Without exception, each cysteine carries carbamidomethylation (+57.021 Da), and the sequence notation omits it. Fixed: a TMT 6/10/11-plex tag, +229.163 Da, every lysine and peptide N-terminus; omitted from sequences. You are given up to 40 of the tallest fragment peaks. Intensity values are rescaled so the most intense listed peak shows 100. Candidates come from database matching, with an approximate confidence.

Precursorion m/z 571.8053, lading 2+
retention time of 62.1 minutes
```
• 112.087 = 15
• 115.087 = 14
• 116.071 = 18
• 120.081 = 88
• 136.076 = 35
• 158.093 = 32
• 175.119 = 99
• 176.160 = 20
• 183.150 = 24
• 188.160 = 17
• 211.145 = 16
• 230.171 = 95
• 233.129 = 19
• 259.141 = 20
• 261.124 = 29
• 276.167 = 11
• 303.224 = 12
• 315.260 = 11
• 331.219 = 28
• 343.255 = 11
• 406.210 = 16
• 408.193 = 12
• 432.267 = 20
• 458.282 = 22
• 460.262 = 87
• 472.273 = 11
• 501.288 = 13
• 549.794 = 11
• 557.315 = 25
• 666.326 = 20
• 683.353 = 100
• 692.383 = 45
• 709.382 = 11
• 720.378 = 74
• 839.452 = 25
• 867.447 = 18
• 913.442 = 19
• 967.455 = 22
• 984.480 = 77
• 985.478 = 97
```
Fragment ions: 175.119 -> y1 +R; 276.167 -> y2 +T; 683.353 -> y5 +PYF; 331.219 -> b1 +T; 460.262 -> b2 +E; 557.315 -> b3 +P; 720.378 -> b4 +Y; 867.447 -> b5 +F; 158.093 -> y1-NH3; 259.141 -> y2-NH3; 406.210 -> y3-NH3; 666.326 -> y5-NH3; 303.224 -> a1; 432.267 -> a2; 692.383 -> a4; 839.452 -> a5; 233.129 -> int PY-CO; 261.124 -> int PY; 408.193 -> int PYF; 112.087 -> immonium R-NH3; 120.081 -> immonium F; 136.076 -> immonium Y; 230.171 -> intact tag
Likeliest peptide: TEPYFTR, high, 99%
Formula: C50[13C]4H80N11[15N]O15
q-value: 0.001
Protein: Glycogen debranching enzyme (GDB1, Q06625)
Precursor neutral mass: 1141.596 Da
Peptide ends: one end was not made by the enzyme

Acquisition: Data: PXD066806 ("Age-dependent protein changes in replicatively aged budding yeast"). The biological material was derived from Saccharomyces cerevisiae. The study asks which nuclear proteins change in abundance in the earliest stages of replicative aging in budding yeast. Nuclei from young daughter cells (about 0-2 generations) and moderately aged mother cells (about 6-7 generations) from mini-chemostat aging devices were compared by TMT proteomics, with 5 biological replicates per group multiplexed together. Recorded for this sample: strain: BY4743 (diploid); material: isolated nuclei. Enzymatic digestion was performed using trypsin. Instrument | Q Exactive.